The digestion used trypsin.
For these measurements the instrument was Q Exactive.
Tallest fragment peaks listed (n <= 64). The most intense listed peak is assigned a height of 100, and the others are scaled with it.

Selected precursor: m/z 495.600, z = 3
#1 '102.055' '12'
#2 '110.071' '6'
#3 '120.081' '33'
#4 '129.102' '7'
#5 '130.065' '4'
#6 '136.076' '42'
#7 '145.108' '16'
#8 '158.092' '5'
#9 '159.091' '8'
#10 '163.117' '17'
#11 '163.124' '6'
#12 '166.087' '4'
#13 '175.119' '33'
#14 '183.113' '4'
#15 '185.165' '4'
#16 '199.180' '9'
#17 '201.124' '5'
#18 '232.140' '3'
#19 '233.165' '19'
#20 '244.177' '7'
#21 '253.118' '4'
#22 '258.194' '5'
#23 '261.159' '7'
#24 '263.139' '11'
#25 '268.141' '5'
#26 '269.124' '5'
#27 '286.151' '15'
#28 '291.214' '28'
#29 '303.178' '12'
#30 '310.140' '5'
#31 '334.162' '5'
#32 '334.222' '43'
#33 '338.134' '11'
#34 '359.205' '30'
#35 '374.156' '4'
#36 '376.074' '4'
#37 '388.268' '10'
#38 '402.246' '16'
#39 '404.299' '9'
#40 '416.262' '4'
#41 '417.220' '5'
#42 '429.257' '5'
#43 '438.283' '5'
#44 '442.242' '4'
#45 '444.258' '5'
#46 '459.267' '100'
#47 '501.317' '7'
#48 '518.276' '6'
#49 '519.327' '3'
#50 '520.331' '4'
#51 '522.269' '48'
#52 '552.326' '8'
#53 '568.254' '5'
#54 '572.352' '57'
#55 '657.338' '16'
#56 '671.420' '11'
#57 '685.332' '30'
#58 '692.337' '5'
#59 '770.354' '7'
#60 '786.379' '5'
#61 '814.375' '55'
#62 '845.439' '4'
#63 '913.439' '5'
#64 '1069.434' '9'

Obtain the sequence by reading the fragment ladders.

Neutral mass 1483.778 Da (precursor m/z 495.600, 3+).

y ions, from the C-terminus, starting at water plus a proton (19.018):
y1 175.119: +156.101 = R
y2 303.178: +128.059 = Q
y3 402.246: +99.068 = V
y4 459.267: +57.021 = G
y5 572.352: +113.085 = L/I
y6 671.420: +99.068 = V
Step from the final y ion to the whole peptide (MH+): 813.37 = a gap (residues unknown)

The b series is read from the N-terminus and starts from a proton (1.007):
b1 244.177: +243.170 = V with the terminal +144.10
b2 359.205: +115.028 = D
b3 522.269: +163.064 = Y
b4 685.332: +163.063 = Y
b5 814.375: +129.043 = E
b6 913.439: +99.064 = V

For the matched peptide, [iTRAQ4plex]-VDYYEVLGVQR, the calculated mass is 1483.779 Da. These steps cannot tell L from I.

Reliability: 99%
Matched peaks: 102.055 E immonium, 136.076 Y immonium, 145.108 whole tag, 158.092 y1-NH3, 175.119 y1, 244.177 b1, 286.151 y2-NH3, 303.178 y2, 359.205 b2, 402.246 y3, 442.242 y4-NH3, 459.267 y4, 522.269 b3, 572.352 y5, 657.338 a4, 671.420 y6, 685.332 b4, 786.379 a5, 814.375 b5, 913.439 b6